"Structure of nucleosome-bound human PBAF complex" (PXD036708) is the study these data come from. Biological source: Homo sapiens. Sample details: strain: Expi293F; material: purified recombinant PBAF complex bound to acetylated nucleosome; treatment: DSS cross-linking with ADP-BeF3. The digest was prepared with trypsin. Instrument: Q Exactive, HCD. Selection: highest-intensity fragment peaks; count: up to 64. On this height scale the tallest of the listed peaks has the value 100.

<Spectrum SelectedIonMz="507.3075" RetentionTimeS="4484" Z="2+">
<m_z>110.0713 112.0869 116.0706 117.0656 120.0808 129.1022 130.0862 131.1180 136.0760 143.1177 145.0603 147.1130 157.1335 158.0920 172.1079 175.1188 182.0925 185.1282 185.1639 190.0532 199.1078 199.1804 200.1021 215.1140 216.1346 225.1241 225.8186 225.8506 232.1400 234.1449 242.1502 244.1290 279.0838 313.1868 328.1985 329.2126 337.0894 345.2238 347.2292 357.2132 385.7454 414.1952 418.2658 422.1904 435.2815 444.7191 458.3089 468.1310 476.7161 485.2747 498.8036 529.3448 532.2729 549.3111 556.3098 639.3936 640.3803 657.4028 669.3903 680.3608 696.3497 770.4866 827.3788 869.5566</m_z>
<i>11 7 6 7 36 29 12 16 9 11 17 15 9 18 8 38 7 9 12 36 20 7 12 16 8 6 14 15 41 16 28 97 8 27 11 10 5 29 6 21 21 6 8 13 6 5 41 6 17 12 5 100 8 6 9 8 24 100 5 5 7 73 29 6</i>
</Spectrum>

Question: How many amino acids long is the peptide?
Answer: A total of 10 residues.

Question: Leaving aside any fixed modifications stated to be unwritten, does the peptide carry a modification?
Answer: Modifications to report: none.

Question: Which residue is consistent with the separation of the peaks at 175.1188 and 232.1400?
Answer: Observed difference: 57.0212. Matching residue: glycine (G). Residue mass: 57.0215.

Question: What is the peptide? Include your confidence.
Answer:
#1 SGVLQALLGR	99%

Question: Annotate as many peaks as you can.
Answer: {"y5": 529.3448, "y6": 657.4028, "b3": 244.1290, "y7": 770.4866, "y2": 232.1400, "y4": 458.3089, "y1": 175.1188, "y3": 345.2238, "internal LQ": 242.1502, "internal LQA": 313.1868, "y6-NH3": 640.3803, "b4": 357.2132, "y7^2": 385.7454, "y1-NH3": 158.0920, "b2": 145.0603, "y2-NH3": 215.1140, "b5": 485.2747, "internal QA": 200.1021, "y3-NH3": 328.1985, "internal AL": 185.1282, "internal AL-CO": 157.1335, "b6": 556.3098, "internal QA-CO": 172.1079, "a3": 216.1346, "imm(R-NH3)": 112.0869, "a2": 117.0656, "y8": 869.5566, "y8^2": 435.2815, "b7": 669.3903}

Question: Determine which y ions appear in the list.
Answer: y1, y2, y3, y4, y5, y6, y7 and y8.

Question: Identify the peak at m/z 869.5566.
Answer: m/z 869.5566 is labelled y8, which refers to the last 8 residues (VLQALLGR), charge 1+.

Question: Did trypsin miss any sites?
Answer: No missed sites.